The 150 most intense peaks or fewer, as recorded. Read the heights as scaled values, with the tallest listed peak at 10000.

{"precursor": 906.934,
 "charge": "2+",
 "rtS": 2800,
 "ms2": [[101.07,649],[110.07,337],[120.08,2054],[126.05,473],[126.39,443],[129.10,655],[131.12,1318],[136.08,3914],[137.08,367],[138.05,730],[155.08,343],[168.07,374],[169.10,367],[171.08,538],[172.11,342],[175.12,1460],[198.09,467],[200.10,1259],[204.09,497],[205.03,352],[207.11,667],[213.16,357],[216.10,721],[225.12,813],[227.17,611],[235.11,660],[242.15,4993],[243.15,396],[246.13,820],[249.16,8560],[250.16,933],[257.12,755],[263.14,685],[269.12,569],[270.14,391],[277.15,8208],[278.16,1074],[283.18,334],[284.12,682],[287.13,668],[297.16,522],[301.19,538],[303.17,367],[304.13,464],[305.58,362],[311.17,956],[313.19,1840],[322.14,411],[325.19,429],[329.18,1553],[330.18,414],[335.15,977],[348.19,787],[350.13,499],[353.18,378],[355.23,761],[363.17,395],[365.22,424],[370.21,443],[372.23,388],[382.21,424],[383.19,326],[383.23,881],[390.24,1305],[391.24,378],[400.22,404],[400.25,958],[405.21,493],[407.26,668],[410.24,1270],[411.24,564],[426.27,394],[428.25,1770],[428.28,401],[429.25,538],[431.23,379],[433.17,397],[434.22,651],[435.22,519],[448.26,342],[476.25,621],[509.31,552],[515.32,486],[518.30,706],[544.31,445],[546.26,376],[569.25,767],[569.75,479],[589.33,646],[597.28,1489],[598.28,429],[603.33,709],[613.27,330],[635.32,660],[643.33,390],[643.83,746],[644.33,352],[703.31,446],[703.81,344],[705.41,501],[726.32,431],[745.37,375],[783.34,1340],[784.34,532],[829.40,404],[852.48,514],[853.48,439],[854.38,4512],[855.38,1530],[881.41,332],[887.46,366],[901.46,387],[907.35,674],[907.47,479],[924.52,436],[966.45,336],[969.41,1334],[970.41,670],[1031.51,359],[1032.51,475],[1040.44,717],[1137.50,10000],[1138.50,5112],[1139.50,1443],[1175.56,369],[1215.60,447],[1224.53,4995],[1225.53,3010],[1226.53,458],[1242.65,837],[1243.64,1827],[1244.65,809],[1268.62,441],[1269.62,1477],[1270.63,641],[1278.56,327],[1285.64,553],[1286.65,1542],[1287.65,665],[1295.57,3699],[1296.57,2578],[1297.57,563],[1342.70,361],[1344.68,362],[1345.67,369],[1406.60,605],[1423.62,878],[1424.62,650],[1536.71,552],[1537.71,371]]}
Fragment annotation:
- 175.12: y1
- 335.15: y2
- 434.22: y3
- 597.28: y4
- 726.32: y5
- 783.34: y6
- 854.38: y7
- 969.41: y8
- 1040.44: y9
- 1137.50: y10
- 569.25: y10^2
- 1224.53: y11
- 1295.57: y12
- 1423.62: y13
- 1536.71: y14
- 277.15: b2
- 390.24: b3
- 518.30: b4
- 589.33: b5
- 1406.60: y13-17
- 703.31: y13-18^2
- 372.23: b3-18
- 249.16: a2
- 169.10: internal PA
- 172.11: internal QA-28
- 200.10: internal QA
- 227.17: internal IL
- 242.15: internal LQ
- 263.14: internal YV
- 269.12: internal QAS-18
- 284.12: internal PAD
- 287.13: internal QAS
- 313.19: internal LQA
- 350.13: internal GEY
- 355.23: internal ILQ
- 400.22: internal LQAS
- 426.27: internal ILQA
- 101.07: Imm-Q
- 136.08: Imm-Y
- 137.08: Imm-Y iso1
- 243.15: internal LQ iso1
- 250.16: a2 iso1
- 278.16: b2 iso1
- 391.24: b3 iso1
- 569.75: y10^2 iso1
- 598.28: y4 iso1
- 703.81: y13-18^2 iso1
- 784.34: y6 iso1
- 855.38: y7 iso1
- 970.41: y8 iso1
- 1138.50: y10 iso1
- 1139.50: y10 iso2
- 1225.53: y11 iso1
- 1226.53: y11 iso2
- 1296.57: y12 iso1
- 1297.57: y12 iso2
- 1424.62: y13 iso1
- 1537.71: y14 iso1
Proposed sequence: YILQASPADAGEYVC[Carbamidomethyl]R
Match confidence: 99%
Calculated monoisotopic mass: 1811.8512 Da
Share of listed intensity explained: 63%
Cleavages seen: 14 of 15
From protein: Basement membrane-specific heparan sulfate proteoglycan core protein (Hspg2, E9PZ16)
Protein positions: 2297-2312
Specificity: one end was not made by the enzyme

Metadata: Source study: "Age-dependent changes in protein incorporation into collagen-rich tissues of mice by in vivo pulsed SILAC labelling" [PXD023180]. Organism of origin: Mus musculus. The peptides come from proteins digested with trypsin. Frag. method: HCD.